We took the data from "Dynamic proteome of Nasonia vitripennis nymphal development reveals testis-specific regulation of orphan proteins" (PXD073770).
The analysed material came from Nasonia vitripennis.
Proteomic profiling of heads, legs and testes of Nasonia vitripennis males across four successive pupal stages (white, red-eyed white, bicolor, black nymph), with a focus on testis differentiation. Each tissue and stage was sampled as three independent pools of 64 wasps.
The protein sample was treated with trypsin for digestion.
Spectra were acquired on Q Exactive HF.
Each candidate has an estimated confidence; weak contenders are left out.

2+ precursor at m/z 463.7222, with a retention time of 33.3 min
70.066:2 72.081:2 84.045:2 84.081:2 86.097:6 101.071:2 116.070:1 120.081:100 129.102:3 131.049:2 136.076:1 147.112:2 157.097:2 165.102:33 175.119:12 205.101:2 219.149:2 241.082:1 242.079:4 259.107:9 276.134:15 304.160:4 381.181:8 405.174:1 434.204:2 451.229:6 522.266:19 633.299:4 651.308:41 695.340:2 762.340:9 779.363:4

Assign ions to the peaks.
84.045 (Imm-E-18) | 101.071 (Imm-Q) | 120.081 (Imm-F) | 175.119 (y1) | 259.107 (b2-17) | 276.134 (b2) | 304.160 (y2) | 381.181 (y6-18^2) | 405.174 (b3) | 434.204 (y3-17) | 451.229 (y3) | 522.266 (y4) | 633.299 (y5-18) | 651.308 (y5) | 762.340 (y6-17) | 779.363 (y6)

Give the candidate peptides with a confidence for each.
FQEAFER (0.99)

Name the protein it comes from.
Myosin heavy chain, muscle (A0A7M7PYU5), residues 918 to 924; number of other genes with the same peptide: 29.

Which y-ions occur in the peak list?
y1, y2, y3, y4, y5 and y6.

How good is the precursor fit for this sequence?
Taking 463.7220 as the calculated m/z, the error equals +0.5 ppm.

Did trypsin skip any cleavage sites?
No, none.